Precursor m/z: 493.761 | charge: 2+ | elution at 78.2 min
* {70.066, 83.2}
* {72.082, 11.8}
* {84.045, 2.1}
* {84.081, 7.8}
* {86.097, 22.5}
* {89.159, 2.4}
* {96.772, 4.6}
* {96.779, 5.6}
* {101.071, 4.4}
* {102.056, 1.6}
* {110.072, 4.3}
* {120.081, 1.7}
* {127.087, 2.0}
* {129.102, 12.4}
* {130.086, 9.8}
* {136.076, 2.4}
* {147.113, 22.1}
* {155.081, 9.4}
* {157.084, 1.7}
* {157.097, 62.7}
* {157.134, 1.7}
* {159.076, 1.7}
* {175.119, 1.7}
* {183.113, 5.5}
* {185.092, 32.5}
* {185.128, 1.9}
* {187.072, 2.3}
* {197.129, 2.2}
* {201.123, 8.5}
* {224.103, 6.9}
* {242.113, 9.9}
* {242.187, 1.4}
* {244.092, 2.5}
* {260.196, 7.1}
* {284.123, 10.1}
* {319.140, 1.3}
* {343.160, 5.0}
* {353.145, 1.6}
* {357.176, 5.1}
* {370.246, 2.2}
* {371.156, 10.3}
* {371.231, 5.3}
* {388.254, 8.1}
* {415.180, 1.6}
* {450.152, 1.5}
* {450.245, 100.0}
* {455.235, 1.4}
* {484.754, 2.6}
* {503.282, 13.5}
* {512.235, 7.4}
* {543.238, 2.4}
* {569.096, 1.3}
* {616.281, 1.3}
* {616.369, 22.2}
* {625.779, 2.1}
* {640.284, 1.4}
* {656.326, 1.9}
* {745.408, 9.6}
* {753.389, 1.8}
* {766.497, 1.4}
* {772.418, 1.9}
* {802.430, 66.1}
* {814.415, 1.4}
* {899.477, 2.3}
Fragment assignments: y1 +K (147.113), y2 +I (260.196), y3 +Q (388.254), y4 +D (503.282), y5 +L (616.369), y6 +E (745.408), y7 +G (802.430), y8 +P (899.477), y8++ (450.245), b2 +SP (185.092), b3 +G (242.113), b4 +E (371.156), y1-H2O (129.102), y1-NH3 (130.086), y2-H2O (242.187), y3-H2O (370.246), y3-NH3 (371.231), b3-H2O (224.103), b4-H2O (353.145), a2 (157.097), a4 (343.160), p-H2O++ (484.754), internal PG-CO (127.087), internal PG (155.081), internal GE-CO (159.076), internal GE (187.072), internal DQ (244.092), internal PGE (284.123), internal LDQ (357.176), internal GELD (415.180), internal PGELD (512.235), internal PGELDQ (640.284), imm(P) (70.066), imm(E-H2O) (84.045), imm(K-NH3) (84.081), imm(L/I) (86.097), imm(Q) (101.071), imm(E) (102.056)
Matches:
1) SPGELDQIK (99%)
Mods: none; Chemical formula: C42H71N11O16; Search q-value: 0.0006; Measured neutral mass: 985.507 Da; Termini: one end was not made by the enzyme

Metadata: The protein sample was treated with trypsin for digestion. MS instrument: Q Exactive | fragmentation: HCD.